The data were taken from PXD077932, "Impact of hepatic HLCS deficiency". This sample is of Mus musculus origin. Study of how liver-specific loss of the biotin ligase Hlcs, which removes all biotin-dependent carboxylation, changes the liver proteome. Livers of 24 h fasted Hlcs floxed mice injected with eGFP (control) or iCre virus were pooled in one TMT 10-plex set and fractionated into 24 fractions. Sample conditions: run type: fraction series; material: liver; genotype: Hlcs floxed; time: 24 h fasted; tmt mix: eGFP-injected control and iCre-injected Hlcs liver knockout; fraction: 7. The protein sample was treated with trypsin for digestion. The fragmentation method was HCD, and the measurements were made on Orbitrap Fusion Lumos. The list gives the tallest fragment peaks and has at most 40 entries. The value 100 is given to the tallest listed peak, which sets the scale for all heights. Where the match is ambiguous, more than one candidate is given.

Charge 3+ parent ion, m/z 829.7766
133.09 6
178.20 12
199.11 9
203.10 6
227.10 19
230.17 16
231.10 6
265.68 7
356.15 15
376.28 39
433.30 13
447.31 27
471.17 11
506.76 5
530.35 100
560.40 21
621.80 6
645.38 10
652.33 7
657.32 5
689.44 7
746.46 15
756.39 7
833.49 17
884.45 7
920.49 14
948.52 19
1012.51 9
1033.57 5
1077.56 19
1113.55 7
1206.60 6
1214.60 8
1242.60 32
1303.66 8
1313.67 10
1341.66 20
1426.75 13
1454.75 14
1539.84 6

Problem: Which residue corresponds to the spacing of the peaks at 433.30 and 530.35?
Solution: A difference of 97.05 is observed; it matches proline (P), residue mass 97.05.

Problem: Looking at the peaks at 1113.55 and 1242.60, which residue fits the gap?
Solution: The observed gap, 129.05, agrees with the residue mass of glutamate (E), 129.04.

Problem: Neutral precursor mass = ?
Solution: M = (m/z − 1.00728) × 3 = 2486.308 Da.

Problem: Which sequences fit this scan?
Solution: TEQGAVLREEEVLLSSTDPGK(+229.16)
Estimated probability: 99%
Not ruled out: -

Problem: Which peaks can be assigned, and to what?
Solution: 203.10: a2 | 230.17: cleaved tag | 231.10: b2 | 265.68: y3(2+) | 376.28: y1 | 433.30: y2 | 530.35: y3 | 621.80: b11(2+) | 645.38: y4 | 920.49: y7 | 1033.57: y8 | 1113.55: b10 | 1214.60: a11 | 1242.60: b11 | 1313.67: a12 | 1341.66: b12 | 1426.75: a13 | 1454.75: b13

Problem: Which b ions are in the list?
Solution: b2, b10, b11, b12 and b13.

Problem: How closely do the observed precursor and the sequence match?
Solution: Computed m/z 829.7762, giving +0.5 ppm error.

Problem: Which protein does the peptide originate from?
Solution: E3 ubiquitin-protein ligase RNF213 (Rnf213, E9Q555), residues 51 to 71.